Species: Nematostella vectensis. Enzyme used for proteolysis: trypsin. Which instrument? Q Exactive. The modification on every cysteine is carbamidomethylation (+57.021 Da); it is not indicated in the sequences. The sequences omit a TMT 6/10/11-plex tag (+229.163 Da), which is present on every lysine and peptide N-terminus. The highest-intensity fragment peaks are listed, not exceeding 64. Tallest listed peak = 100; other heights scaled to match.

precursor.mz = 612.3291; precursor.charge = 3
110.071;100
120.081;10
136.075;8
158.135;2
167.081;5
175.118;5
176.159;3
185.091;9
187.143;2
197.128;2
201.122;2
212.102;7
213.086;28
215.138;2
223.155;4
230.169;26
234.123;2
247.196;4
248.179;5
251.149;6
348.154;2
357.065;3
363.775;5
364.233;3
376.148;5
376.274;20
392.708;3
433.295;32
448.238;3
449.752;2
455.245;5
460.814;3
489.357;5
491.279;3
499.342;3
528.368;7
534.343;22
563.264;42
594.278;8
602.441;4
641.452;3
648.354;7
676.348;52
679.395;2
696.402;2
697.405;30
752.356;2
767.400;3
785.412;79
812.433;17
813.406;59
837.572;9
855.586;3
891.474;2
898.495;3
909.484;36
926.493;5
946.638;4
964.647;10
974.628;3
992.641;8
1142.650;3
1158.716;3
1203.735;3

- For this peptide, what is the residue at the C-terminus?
  The residue is lysine (K).

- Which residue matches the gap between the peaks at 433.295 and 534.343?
  Delta = 101.048; match: threonine (T) (residue mass 101.048).

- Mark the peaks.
  * 110.071 = immonium H
* 136.075 = immonium Y
* 185.091 = int PD-CO
* 213.086 = int PD
* 223.155 = int LH-CO
* 230.169 = cleaved tag
* 251.149 = int LH
* 364.233 = int LHL
* 376.148 = int PDY
* 376.274 = y1
* 433.295 = y2
* 448.238 = b1
* 455.245 = y6++
* 534.343 = y3
* 563.264 = b2
* 648.354 = a3
* 676.348 = b3
* 679.395 = y4-H2O
* 697.405 = y4
* 785.412 = a4
* 812.433 = y5
* 813.406 = b4
* 891.474 = y6-H2O
* 898.495 = a5
* 909.484 = y6
* 926.493 = b5

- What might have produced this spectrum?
  W[+31.9898]DLHLPDYTGK
Assignment confidence: highly likely, 90%